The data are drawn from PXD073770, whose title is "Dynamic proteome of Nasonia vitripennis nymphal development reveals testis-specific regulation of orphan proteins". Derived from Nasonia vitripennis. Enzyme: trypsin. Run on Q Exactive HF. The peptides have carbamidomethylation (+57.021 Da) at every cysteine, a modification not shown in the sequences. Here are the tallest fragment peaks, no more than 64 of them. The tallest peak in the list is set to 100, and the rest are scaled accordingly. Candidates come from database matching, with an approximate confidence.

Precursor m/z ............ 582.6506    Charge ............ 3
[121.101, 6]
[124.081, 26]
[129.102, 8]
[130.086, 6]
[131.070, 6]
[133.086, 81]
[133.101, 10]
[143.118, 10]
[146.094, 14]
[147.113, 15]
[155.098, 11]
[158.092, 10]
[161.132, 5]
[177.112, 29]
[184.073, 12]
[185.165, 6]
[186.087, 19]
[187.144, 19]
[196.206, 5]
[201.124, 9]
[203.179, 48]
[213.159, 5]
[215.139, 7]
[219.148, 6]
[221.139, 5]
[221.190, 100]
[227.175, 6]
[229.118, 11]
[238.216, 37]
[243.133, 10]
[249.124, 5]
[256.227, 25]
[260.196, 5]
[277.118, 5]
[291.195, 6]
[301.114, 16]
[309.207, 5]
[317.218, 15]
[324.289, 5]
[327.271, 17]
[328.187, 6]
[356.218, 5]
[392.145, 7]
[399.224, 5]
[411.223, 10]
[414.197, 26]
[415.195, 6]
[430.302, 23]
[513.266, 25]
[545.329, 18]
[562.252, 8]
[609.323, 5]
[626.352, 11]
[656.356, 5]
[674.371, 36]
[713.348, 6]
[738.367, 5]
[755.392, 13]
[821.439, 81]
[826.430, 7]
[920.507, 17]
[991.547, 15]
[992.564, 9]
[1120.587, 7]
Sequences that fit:
1. NADIVIEAVFEDLGIK (0.99)
Chemical formula: C79H128N18O26 | Mass error: +3.0 ppm | Matched intensity: 41% | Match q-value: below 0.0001 | Source protein: Trifunctional enzyme subunit alpha, mitochondrial (A0A7M7GF85) | Location: 442-457 | Protein's organism: Nasonia vitripennis
Peak labels: y7 = 821.44 | y6 = 674.37 | b4 = 414.20 | b5 = 513.27 | y4 = 430.30 | b2 = 186.09 | y5 = 545.33 | y8 = 920.51 | b3 = 301.11 | y3 = 317.22 | y1 = 147.11 | y9 = 991.55 | b7 = 755.39 | b6 = 626.35 | y7++ = 411.22 | a2 = 158.09 | y1-H2O = 129.10 | b8 = 826.43 | y10 = 1120.59 | internal-FED = 392.15 | internal-DIV = 328.19 | y1-NH3 = 130.09 | y2 = 260.20 | b7-NH3 = 738.37 | internal-ADIV = 399.22 | b6-NH3 = 609.32 | y6-H2O = 656.36